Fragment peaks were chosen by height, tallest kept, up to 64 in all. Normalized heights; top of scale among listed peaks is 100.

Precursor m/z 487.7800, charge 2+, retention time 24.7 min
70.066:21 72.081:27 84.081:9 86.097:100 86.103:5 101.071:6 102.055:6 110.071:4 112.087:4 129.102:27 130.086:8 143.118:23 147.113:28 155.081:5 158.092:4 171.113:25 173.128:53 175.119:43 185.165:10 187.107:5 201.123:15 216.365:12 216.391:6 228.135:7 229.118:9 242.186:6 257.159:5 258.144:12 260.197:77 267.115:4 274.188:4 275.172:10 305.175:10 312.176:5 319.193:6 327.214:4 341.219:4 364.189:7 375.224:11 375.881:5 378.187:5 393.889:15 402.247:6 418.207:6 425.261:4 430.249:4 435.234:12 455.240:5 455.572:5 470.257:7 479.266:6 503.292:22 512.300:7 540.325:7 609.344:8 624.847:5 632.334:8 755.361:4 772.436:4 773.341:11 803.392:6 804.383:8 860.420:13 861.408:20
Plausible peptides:
- GIRNVPYR	0.95
Formula: C43H71N15O11
Mass error: -0.3 ppm
Matched intensity: 35%
Cleavages seen: 5 of 7
Protein match: Large ribosomal subunit protein eL31 (Rpl31, P62900)
Species: Mus musculus
Neutral mass: 973.545 Da
Residues whose order the peaks leave open: G1-I2, N4-V5
Peak assignments:
70.066 21 Imm-P
72.081 27 Imm-V
84.081 9 n/a
86.097 100 Imm-L/I
86.103 5 n/a
101.071 6 n/a
102.055 6 n/a
110.071 4 n/a
112.087 4 Imm-R-NH3
129.102 27 n/a
130.086 8 n/a
143.118 23 a2
147.113 28 n/a
155.081 5 n/a
158.092 4 y1-NH3
171.113 25 b2
173.128 53 n/a
175.119 43 y1
185.165 10 n/a
187.107 5 n/a
201.123 15 n/a
216.365 12 n/a
216.391 6 n/a
228.135 7 n/a
229.118 9 n/a
242.186 6 n/a
257.159 5 n/a
258.144 12 n/a
260.197 77 n/a
267.115 4 n/a
274.188 4 n/a
275.172 10 n/a
305.175 10 n/a
312.176 5 n/a
319.193 6 b6++
327.214 4 b3
341.219 4 n/a
364.189 7 n/a
375.224 11 n/a
375.881 5 n/a
378.187 5 n/a
393.889 15 n/a
402.247 6 n/a
418.207 6 y3-NH3
425.261 4 n/a
430.249 4 n/a
435.234 12 y3
455.240 5 n/a
455.572 5 n/a
470.257 7 n/a
479.266 6 parent-NH3++
503.292 22 n/a
512.300 7 n/a
540.325 7 b5
609.344 8 n/a
624.847 5 n/a
632.334 8 n/a
755.361 4 n/a
772.436 4 n/a
773.341 11 n/a
803.392 6 n/a
804.383 8 n/a
860.420 13 n/a
861.408 20 n/a

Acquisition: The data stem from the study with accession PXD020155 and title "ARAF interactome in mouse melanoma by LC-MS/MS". The analysed material came from Mus musculus. Sample conditions: strain: NRAS-mutated mouse melanoma cells; material: cultured melanoma cells; medium: HAM F-12 with 10% fetal bovine serum; extract: anti-ARAF immunoprecipitation, on-bead tryptic digest. Cleaved with trypsin. Acquisition: HCD on Q Exactive HF-X.